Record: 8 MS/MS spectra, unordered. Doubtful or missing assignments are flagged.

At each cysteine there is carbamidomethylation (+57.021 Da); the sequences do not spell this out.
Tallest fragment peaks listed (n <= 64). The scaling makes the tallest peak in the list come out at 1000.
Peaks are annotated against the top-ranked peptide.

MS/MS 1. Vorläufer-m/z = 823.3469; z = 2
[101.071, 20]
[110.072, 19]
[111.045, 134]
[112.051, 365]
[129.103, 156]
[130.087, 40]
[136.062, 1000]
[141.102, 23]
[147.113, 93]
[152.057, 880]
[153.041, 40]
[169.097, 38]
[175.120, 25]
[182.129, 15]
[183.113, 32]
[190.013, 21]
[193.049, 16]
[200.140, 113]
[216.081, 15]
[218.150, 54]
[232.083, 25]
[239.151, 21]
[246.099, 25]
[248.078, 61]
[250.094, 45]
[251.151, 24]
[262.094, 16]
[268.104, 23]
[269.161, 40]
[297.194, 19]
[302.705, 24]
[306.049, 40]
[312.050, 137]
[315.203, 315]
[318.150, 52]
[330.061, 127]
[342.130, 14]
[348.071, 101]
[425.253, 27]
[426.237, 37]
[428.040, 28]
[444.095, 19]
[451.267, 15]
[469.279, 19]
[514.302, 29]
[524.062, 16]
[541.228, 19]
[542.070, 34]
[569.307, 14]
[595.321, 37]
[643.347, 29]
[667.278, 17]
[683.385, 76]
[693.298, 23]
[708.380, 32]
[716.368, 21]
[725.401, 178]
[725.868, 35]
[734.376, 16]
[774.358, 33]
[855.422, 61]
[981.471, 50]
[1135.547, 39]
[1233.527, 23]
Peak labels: 147.11: y1 +K, 218.15: y2 +A, 315.20: y3 +P, 514.30: y5 +AQ, 643.35: y6 +E, 855.42: y8 +PD, 200.14: b2 +KA, 129.10: y1-H2O, 130.09: y1-NH3, 297.19: y3-H2O, 425.25: y4-H2O, 426.24: y4-NH3, 981.47: y10-H3PO4, 182.13: b2-H2O, 183.11: b2-NH3, 269.16: b3-H3PO4, 469.28: b5-H3PO4, 693.30: b7-H3PO4, 1233.53: b12-H3PO4, 774.36: p-H3PO4(2+), 101.07: Q immonium
Candidate peptides:
#1 KAS[Phospho]TVGS[Phospho]PDEAQPAK | 0.65
#2 KAST[Phospho]VGS[Phospho]PDEAQPAK | 0.35
The site of the modification is ambiguous.

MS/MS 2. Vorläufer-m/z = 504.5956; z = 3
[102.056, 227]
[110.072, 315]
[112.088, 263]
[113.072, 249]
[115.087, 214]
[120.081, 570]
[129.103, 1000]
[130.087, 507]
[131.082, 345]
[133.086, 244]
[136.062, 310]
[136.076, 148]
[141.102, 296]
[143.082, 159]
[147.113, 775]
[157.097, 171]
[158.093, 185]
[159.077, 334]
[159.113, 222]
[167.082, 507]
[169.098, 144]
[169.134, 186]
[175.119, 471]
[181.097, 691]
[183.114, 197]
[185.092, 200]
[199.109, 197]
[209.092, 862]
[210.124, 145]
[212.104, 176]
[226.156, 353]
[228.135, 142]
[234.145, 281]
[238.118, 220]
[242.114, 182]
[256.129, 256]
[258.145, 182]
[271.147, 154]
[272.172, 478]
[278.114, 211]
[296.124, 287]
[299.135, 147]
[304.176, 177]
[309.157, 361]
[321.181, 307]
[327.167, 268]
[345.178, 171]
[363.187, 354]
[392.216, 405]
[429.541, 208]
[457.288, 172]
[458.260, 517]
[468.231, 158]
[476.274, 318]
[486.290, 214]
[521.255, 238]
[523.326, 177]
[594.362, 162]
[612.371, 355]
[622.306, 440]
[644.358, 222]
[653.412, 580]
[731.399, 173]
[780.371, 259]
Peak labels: 147.11: y1 +K, 363.19: y3 +SE, 476.27: y4 +I, 226.16: b2 +KP, 612.37: b6, 129.10: y1-H2O, 130.09: y1-NH3, 258.15: y2-H2O, 345.18: y3-H2O, 458.26: y4-H2O, 644.36: y6-H3PO4, 731.40: y7-H3PO4, 523.33: b5-H2O, 594.36: b6-H2O, 102.06: E immonium
Candidate peptides:
#1 KPTITAASS[Phospho]VISEK | 0.70
#2 KPTITAAS[Phospho]SVISEK | 0.30
The site of the modification is ambiguous.

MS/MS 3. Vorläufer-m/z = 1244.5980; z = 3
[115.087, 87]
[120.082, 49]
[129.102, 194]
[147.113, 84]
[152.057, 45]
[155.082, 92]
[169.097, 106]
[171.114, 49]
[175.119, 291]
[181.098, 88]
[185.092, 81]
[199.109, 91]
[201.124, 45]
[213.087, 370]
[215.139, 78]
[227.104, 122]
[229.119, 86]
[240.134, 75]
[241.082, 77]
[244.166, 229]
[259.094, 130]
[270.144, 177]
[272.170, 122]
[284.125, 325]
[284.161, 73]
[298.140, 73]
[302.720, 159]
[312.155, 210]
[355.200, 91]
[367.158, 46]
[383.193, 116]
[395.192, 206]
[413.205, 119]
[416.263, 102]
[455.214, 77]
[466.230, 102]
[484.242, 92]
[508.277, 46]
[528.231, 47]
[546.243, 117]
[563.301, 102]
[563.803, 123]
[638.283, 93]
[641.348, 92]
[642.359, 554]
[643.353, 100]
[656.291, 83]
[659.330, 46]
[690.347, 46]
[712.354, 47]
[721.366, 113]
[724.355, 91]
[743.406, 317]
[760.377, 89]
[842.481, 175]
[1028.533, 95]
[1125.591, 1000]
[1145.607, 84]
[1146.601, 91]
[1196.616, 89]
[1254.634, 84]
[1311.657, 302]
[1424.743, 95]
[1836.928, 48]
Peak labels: 175.12: y1 +R, 416.26: y3 +QL, 642.36: y5 +PE, 743.41: y6 +T, 842.48: y7 +V, 1028.53: y9 +GE, 1125.59: y10 +P, 563.30: y10(2+), 1254.63: y11 +E, 1311.66: y12 +G, 1424.74: y13 +L, 1836.93: y17, 546.24: b5, 659.33: b6 +I, 760.38: b7 +T, 270.14: b3-H2O, 528.23: b5-H2O, 155.08: int(PG), 169.10: int(AP), 171.11: int(LG), 181.10: int(TP-H2O), 185.09: int(PD-CO), 199.11: int(TP), 201.12: int(TV), 213.09: int(PD), 215.14: int(IT), 227.10: int(PE), 229.12: int(VE), 241.08: int(EE-H2O), 259.09: int(EE), 284.13: int(PEG), 312.16: int(PDV), 383.19: int(APDV), 413.21: int(PDVT), 484.24: int(PGEVT), 563.80: y10(2+) isotope
Candidate peptides:
#1 STVEEITPEGTTST[Phospho]PTIAPDVTLGEPGEVTPEQLR | 0.35
#2 STVEEITPEGTTS[Phospho]TPTIAPDVTLGEPGEVTPEQLR | 0.20
#3 STVEEITPEGT[Phospho]TSTPTIAPDVTLGEPGEVTPEQLR | 0.10
#4 STVEEITPEGTT[Phospho]STPTIAPDVTLGEPGEVTPEQLR | 0.10
#5 something unlisted | 0.25
The site of the modification is ambiguous.

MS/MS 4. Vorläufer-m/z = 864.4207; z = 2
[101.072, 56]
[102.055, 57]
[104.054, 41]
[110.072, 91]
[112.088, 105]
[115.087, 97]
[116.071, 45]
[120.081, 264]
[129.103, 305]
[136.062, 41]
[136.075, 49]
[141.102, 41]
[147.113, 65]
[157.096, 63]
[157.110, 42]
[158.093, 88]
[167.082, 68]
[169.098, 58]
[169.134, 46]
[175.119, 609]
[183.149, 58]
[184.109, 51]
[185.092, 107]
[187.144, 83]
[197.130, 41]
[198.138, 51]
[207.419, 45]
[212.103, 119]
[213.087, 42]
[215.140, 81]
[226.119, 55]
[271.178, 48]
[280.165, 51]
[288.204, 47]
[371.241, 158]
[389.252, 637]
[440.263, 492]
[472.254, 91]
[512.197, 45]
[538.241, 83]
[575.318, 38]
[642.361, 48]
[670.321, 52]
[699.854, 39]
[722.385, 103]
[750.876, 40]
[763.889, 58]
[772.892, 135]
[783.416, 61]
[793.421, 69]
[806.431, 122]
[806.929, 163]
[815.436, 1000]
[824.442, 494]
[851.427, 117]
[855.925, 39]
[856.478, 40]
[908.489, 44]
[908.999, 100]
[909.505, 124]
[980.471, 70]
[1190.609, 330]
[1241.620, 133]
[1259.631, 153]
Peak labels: 175.12: y1 +R, 288.20: y2 +L, 389.25: y3 +T, 575.32: y5 +AD, 722.39: y6 +F, 851.43: y7 +E, 980.47: y8 +E, 1190.61: y10 +PL, 215.14: b2 +LT, 371.24: b3 +R, 538.24: b4 +S[Phospho], 157.11: y1-H2O, 158.09: y1-NH3, 271.18: y2-NH3, 1259.63: y11-H3PO4, 197.13: b2-H2O, 440.26: b4-H3PO4, 908.49: b8-H3PO4, 1241.62: b11-H3PO4, 187.14: a2, 815.44: p-H3PO4(2+), 102.06: E immonium, 112.09: R-NH3 immonium, 120.08: F immonium
Candidate peptides:
#1 LTRS[Phospho]PLEEFADTLR | 0.99

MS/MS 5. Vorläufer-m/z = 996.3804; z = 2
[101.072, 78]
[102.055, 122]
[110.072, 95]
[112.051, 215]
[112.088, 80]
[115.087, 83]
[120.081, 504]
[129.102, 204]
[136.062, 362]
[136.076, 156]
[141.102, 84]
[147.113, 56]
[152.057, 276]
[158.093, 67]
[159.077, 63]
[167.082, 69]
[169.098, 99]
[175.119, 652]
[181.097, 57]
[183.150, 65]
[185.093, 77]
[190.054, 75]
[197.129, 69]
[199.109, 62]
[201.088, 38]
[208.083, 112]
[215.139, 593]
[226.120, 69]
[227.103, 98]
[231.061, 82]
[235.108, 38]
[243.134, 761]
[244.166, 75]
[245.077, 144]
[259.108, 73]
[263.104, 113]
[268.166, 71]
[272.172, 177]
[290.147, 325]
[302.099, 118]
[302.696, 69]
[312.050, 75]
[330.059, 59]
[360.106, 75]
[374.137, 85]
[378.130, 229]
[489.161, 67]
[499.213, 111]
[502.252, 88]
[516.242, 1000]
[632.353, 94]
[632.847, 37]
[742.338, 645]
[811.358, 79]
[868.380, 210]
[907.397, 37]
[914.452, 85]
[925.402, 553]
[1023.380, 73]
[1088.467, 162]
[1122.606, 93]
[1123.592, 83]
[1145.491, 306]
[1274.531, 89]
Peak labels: 175.12: y1 +R, 290.15: y2 +D, 516.24: y4 +PE, 742.34: y6 +PE, 1023.38: y9 +GGS[Phospho], 243.13: b2 +LE, 158.09: y1-NH3, 499.21: y4-NH3, 811.36: y7-H3PO4, 868.38: y8-H3PO4, 925.40: y9-H3PO4, 1088.47: y10-H3PO4, 1145.49: y11-H3PO4, 1274.53: y12-H3PO4, 215.14: a2, 199.11: int(PE-CO), 227.10: int(PE), 231.06: int(DD), 235.11: int(FD-CO), 245.08: int(DE), 263.10: int(FD), 302.10: int(DEG), 360.11: int(DDE), 378.13: int(FDD), 102.06: E immonium, 112.09: R-NH3 immonium, 120.08: F immonium, 136.08: Y immonium
Candidate peptides:
#1 LEFDDEGYGGS[Phospho]PEPEDR | 0.99

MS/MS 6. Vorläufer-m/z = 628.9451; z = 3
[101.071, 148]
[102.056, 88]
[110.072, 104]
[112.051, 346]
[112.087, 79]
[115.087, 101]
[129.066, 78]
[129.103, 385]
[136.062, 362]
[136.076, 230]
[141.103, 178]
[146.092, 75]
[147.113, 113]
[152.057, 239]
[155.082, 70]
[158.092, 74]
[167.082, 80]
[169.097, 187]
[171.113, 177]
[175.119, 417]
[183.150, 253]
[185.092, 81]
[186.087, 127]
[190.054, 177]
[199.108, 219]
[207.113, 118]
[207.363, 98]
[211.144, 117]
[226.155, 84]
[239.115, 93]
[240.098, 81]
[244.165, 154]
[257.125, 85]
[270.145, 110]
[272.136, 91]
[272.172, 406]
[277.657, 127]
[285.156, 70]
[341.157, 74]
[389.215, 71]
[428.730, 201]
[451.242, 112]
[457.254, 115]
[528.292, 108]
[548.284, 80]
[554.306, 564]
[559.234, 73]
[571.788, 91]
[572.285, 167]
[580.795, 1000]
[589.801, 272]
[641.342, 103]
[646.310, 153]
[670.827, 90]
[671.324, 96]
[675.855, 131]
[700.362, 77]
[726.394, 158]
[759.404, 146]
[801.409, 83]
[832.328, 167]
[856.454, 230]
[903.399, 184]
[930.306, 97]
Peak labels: 147.11: y1 +K, 389.22: y4 +NAG, 646.31: y6 +EQ, 759.40: y7 +L, 856.45: y8 +P, 428.73: y8(2+), 930.31: b8, 129.10: y1-H2O, 559.23: b5-H3PO4, 832.33: b8-H3PO4, 101.07: Q immonium, 102.06: E immonium, 112.09: R-NH3 immonium
Candidate peptides:
#1 S[Phospho]MRDSSEGVPLEQNAGK | 0.45
#2 SMRDS[Phospho]SEGVPLEQNAGK | 0.25
#3 SMRDSS[Phospho]EGVPLEQNAGK | 0.20
The site of the modification is ambiguous.

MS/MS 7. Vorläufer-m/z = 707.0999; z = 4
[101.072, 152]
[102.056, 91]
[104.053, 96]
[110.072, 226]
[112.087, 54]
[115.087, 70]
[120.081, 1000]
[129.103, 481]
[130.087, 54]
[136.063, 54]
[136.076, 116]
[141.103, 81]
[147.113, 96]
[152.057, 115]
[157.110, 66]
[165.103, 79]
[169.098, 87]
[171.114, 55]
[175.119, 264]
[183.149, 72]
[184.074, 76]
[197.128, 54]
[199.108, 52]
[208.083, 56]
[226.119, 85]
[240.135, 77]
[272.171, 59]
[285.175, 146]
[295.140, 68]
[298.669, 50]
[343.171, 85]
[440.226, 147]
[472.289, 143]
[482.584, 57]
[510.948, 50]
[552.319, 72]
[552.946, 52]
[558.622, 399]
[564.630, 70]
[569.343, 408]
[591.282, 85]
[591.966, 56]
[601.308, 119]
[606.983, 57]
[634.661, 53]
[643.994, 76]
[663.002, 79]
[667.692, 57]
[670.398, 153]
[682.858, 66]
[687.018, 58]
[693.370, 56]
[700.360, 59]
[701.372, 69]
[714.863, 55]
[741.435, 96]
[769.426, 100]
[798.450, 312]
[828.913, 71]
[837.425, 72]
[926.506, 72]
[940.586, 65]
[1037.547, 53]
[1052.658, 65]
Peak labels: 175.12: y1 +R, 472.29: y4 +PLS, 569.34: y5 +P, 285.18: y5(2+), 670.40: y6 +T, 741.44: y7 +A, 798.45: y8 +G, 926.51: y9 +Q, 440.23: b4, 298.67: b5(2+) +R, 828.91: b15(2+), 552.95: b15(3+), 591.28: b16(3+) +D, 157.11: y1-H2O, 552.32: y5-NH3, 1037.55: y10-NH3, 837.43: b16-H3PO4(2+), 343.17: int(ADR), 101.07: Q immonium, 112.09: R-NH3 immonium
Candidate peptides:
#1 RPADRGPPS[Phospho]RSGTQIDQQGATPPLSR | 0.35
#2 RPADRGPPSRS[Phospho]GTQIDQQGATPPLSR | 0.30
#3 RPADRGPPSRSGT[Phospho]QIDQQGATPPLSR | 0.20
The site of the modification is ambiguous.

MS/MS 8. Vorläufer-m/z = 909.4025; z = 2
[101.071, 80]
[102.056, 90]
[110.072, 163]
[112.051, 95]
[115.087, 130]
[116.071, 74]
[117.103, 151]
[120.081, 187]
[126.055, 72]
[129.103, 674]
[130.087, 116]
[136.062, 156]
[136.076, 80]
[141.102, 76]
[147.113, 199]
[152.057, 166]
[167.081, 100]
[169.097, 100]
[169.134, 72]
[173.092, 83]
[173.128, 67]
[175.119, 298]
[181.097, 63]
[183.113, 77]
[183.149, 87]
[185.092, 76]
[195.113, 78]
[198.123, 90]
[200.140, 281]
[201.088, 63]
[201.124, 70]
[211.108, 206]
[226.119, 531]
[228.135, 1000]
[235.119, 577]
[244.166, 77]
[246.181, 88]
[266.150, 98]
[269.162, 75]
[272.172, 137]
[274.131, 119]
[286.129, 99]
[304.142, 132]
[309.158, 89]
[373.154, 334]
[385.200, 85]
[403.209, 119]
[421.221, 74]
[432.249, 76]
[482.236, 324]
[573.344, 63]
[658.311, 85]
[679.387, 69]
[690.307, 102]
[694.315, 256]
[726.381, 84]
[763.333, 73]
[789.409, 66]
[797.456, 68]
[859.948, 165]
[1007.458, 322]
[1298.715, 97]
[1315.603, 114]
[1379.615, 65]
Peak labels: 175.12: y1 +R, 482.24: y4 +GSY, 694.32: y6 +PD, 228.14: b2 +VQ, 763.33: y7-H3PO4, 1007.46: y9-H3PO4, 1379.62: y12-H3PO4, 690.31: y12-H3PO4(2+), 211.11: b2-NH3, 200.14: a2, 373.15: int(PQM[Oxidation]), 101.07: Q immonium, 120.08: F immonium, 136.08: Y immonium
Candidate peptides:
#1 VQIPQM[Oxidation]PFS[Phospho]PDGSYR | 0.99

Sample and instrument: Origin (species): Neurospora crassa. Digest: trypsin. The instrument was Q Exactive.